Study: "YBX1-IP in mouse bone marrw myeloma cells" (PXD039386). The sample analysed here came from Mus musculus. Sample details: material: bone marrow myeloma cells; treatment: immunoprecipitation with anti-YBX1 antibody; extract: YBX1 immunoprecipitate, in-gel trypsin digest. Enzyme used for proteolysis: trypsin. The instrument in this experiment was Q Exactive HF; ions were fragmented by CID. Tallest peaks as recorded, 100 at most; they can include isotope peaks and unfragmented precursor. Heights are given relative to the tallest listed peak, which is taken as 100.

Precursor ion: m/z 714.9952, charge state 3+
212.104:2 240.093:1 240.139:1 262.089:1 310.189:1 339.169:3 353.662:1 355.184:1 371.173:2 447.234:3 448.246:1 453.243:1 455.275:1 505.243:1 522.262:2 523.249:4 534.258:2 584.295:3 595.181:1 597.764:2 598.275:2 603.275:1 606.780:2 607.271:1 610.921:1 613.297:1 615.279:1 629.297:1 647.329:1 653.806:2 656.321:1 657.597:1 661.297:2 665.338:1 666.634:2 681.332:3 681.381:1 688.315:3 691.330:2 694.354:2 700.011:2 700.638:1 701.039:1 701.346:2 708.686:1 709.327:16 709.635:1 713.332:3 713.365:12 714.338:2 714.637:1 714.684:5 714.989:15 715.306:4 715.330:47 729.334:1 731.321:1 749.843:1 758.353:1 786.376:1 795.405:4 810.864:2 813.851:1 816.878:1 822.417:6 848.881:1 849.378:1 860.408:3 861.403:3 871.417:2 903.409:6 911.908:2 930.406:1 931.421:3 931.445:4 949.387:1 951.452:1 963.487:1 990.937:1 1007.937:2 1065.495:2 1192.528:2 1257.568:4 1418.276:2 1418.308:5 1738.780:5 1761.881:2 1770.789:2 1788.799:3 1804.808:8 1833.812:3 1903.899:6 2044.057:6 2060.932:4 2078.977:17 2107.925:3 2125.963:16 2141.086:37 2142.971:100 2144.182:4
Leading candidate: QE(-h2o)VPSWLENM(ox)AFEHHYK
ID confidence: more likely than not, 80%
Other possibilities: QEVPS(-h2o)WLENM(ox)AFEHHYK (less likely, 5%)
What each peak is (first sequence): 2142.971 precursor | 709.327 b6 | 1804.808 y14 | 1903.899 y15 | 822.417 b7 | 931.445 y7 | 1257.568 y10-CH4SO | 523.249 b5 | 339.169 b3 | 860.408 y6 | 681.332 a6 | 447.234 y3 | 584.295 y4 | 713.332 y5 | 1833.812 b15 | 212.104 a2 | 1192.528 y9 | 371.173 PSW internal | 714.338 y5 isotope | 1065.495 b9 | 691.330 b6-H2O | 661.297 y10++ | 810.864 y12++ | 613.297 PSWLE internal | 849.378 b14++ isotope | 848.881 b14++ | 951.452 b8 | 505.243 b5-H2O